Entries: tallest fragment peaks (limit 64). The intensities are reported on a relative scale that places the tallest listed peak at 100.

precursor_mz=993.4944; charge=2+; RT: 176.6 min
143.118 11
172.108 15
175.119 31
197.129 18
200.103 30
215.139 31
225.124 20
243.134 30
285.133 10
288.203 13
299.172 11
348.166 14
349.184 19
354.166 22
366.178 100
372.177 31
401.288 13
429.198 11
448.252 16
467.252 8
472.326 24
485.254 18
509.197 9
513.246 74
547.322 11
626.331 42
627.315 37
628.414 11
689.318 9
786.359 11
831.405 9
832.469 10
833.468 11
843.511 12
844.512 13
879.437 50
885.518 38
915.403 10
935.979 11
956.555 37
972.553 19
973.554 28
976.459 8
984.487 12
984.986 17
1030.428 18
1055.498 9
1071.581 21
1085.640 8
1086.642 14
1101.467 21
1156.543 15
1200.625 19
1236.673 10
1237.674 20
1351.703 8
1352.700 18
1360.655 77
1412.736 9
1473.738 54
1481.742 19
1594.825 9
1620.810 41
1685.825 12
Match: DLHFIC(cam)EDAPLQVVSSR
Match probability: 99%
PTMs: carbamidomethylation on C6
Molecular formula: C86H136N24O28S
Precursor error: +3.3 ppm
Matched intensity: 56%
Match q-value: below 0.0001
Observed mass: 1984.974 Da
Fragment ions:
* 175.12 = y1
* 285.13 = int. HF
* 348.17 = b3-H2O
* 349.18 = y3
* 366.18 = b3
* 448.25 = y4
* 485.25 = a4
* 513.25 = b4
* 547.32 = y5
* 626.33 = b5
* 786.36 = b6
* 879.44 = y15++
* 885.52 = y8
* 915.40 = b7
* 935.98 = y16++
* 956.56 = y9
* 984.49 = precursor-H2O++
* 984.99 = precursor-NH3++
* 1030.43 = b8
* 1071.58 = y10
* 1101.47 = b9
* 1200.63 = y11
* 1360.66 = y12
* 1473.74 = y13
* 1620.81 = y14

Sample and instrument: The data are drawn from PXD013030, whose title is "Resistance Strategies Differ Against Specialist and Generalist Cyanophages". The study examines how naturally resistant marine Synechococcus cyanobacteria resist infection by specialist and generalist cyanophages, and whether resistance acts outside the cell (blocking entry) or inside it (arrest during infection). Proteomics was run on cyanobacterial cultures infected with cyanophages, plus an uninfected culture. Enzyme: trypsin. Setup: Q Exactive, HCD.